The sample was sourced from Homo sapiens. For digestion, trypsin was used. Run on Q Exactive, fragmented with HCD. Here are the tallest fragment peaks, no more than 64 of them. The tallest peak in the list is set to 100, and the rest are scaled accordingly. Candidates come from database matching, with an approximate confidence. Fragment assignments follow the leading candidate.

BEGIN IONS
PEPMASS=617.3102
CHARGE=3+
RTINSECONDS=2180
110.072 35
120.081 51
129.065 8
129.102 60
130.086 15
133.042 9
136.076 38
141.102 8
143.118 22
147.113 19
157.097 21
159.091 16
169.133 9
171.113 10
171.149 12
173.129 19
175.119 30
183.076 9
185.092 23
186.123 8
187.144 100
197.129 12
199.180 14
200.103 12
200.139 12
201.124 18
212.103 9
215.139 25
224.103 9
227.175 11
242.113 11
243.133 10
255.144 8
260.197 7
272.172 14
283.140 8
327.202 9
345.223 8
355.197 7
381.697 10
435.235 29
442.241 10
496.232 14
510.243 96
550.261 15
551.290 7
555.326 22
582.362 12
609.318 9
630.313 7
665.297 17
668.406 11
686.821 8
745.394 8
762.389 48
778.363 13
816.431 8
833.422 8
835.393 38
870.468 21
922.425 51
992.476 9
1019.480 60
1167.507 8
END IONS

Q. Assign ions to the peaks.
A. y1 +R at 175.119, y5 at 551.290, y7 +PN at 762.389, y7++ at 381.697, y8 +A at 833.422, b4 at 442.241, b5 +I at 555.326, b6 +L at 668.406, b8 +SD at 870.468, immonium F at 120.081

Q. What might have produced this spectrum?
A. RADVILSDM(ox)APNATGFR
Probability correct: 99%
Runners-up: none found